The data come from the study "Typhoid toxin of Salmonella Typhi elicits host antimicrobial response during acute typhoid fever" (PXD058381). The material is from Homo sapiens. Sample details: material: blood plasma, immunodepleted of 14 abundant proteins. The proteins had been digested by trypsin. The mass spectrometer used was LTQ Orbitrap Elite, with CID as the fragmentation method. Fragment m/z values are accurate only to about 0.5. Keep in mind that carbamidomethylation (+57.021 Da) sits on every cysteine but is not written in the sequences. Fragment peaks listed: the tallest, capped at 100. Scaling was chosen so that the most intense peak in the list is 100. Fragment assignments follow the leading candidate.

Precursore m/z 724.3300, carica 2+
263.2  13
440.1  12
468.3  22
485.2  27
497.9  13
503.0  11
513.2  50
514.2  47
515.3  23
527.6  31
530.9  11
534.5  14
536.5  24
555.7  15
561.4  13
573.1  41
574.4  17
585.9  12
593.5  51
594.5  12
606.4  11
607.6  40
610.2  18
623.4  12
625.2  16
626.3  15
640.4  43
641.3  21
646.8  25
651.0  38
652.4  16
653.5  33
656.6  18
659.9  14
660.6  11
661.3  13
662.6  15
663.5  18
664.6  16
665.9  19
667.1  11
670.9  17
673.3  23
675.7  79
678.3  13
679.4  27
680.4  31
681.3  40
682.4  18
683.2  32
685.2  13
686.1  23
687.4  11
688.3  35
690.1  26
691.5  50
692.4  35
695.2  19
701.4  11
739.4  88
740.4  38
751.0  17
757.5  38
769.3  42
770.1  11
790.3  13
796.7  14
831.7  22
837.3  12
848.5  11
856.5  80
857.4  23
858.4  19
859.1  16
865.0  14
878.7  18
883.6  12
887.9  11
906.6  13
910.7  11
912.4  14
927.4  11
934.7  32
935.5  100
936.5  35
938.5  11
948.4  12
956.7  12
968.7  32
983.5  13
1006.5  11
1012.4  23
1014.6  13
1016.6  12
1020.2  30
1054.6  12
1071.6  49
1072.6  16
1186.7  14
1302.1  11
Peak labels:
935.5	y9
739.4	y7
513.2	b4
1071.6	b9
740.4	y7 isotope
936.5	y9 isotope
485.2	a4
610.2	b5
1186.7	y11
263.2	y2
Peptide: TCNHPVPQHGGPF (0.99)
Precursor error: -0.6 ppm | Backbone bonds with an ion: 6 of 12 | Protein match: Properdin (CFP, P27918) | Location: 283-295 | Species: Homo sapiens | Peptide ends: one end was not made by the enzyme | Stretches of unproven order: T1-C2, N3-H4, P7-H9, P12-F13